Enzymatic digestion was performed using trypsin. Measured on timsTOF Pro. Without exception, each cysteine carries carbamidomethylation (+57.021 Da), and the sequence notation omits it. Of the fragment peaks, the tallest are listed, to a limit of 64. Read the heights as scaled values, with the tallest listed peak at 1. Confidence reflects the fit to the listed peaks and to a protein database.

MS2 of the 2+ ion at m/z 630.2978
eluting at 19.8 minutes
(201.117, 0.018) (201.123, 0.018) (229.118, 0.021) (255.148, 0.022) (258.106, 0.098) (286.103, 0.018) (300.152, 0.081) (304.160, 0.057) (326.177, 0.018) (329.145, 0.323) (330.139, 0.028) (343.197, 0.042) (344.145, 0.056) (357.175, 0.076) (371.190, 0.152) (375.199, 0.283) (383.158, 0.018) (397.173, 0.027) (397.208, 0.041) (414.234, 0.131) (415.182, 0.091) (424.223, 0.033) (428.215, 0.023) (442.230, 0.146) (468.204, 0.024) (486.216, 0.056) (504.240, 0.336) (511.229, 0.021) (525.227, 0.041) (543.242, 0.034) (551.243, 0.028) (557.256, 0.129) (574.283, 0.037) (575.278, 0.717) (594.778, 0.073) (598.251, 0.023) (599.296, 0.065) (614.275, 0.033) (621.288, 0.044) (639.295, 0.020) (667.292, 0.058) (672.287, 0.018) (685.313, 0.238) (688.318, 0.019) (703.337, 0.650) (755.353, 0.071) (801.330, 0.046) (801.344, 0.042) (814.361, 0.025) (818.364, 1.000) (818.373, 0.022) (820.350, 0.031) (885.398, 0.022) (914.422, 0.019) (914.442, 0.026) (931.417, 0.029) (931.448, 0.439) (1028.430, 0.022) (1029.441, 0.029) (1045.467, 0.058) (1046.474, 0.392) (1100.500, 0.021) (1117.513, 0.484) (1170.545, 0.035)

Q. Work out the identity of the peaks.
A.
ion	m/z
y7	818.364
y5	575.278
y6	703.337
y10	1117.513
y8	931.448
y9	1046.474
y4	504.240
b4	329.145
y3	375.199
b7	685.313
int(AADL)	371.190
b5	442.230
a5	414.234
b6	557.256
int(AAD)	258.106
int(ADLD)	415.182
int(LDQ)	357.175
y11^2+	594.778
y2	304.160
int(DLD)	344.145
precursor-H2O^2+	621.288
y7-NH3	801.344
y11-H2O	1170.545
b5-H2O	424.223
y9-NH3	1029.441
int(LDQA)	428.215
b9	885.398
int(DL)	229.118
y8-NH3	914.422
int(DL-CO)	201.123

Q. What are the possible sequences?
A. {"AAADLDQAEAER": 0.99}

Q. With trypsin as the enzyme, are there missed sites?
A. Missed cleavages: none.

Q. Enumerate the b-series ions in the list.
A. b4, b5, b6, b7 and b9.